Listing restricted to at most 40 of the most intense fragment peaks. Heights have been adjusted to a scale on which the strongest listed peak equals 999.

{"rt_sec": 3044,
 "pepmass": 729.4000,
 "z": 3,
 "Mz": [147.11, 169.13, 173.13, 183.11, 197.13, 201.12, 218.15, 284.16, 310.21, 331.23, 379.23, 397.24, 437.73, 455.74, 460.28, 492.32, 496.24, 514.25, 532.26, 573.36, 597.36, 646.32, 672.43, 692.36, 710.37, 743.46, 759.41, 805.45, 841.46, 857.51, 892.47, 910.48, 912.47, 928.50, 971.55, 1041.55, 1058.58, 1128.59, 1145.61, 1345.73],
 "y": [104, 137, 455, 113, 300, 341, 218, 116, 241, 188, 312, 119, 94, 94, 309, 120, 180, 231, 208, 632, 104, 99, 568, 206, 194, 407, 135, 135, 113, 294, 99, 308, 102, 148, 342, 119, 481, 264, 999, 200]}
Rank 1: LSTTEPVISISSNNAVIELAK (prob. 99%)
Formula: C95H164N24O34
Share of listed intensity explained: 84%
Protein: Protein kintoun (DNAAF2, Q9NVR5)
Organism: Homo sapiens
Observed mass: 2185.178 Da
Stretches of unproven order: L1-S2, T3-E5, P6-I8
Fragment annotation: 147.11 y1+, 169.13 internal PV-CO, 173.13 a2+, 183.11 b2-H2O+, 197.13 internal PV, 201.12 b2+, 218.15 y2+, 284.16 b3-H2O+, 310.21 internal PVI, 331.23 y3+, 397.24 internal PVIS, 460.28 y4+, 514.25 b5-H2O+, 532.26 b5+, 573.36 y5+, 597.36 internal PVISIS, 672.43 y6+, 710.37 b7-H2O+, 743.46 y7+, 841.46 b8+, 857.51 y8+, 910.48 b9-H2O+, 928.50 b9+, 971.55 y9+, 1041.55 y10-NH3+, 1058.58 y10+, 1128.59 y11-NH3+, 1145.61 y11+, 1345.73 y13+

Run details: Origin (species): Homo sapiens. The peptides result from digestion with trypsin. The technique used to fragment the peptides was HCD.